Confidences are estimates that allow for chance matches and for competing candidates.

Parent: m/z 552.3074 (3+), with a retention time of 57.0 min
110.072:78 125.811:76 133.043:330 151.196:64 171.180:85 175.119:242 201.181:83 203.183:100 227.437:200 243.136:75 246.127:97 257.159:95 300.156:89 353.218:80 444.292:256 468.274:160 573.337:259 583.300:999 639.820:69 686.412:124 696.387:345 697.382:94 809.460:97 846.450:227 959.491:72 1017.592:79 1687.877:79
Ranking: {"[iTRAQ8plex]-YDLLC[Carbamidomethyl]LEGLVR": 0.99}
Modified residues: an iTRAQ 8-plex tag on the N-terminus and carbamidomethylation on C5
Formula: C67[13C]7H123N18[15N]O21S
Theoretical neutral mass: 1653.9067 Da
Error: -3.8 ppm
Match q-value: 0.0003
From protein: Phenylalanine--tRNA ligase beta subunit (FARSB, A0A8C2NP68)
Position in protein: 72-82
Neutral mass: 1653.900 Da
Peaks accounted for:
175.119,y(1)
444.292,y(4)
573.337,y(5)
686.412,y(6)
846.450,y(7)
468.274,b(1)
583.300,b(2)
696.387,b(3)
809.460,b(4)
257.159,y(2)-NH3
300.156,LEG internal
133.043,imm C(cam)

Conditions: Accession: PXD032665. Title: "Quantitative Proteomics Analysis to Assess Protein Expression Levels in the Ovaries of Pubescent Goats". The sample was obtained from Capra hircus. Conditions of this sample: strain: Anhui white goat; material: ovary; itraq mix: prepubertal and pubertal ovaries. The protease used was trypsin. MS/MS acquired on Q Exactive HF.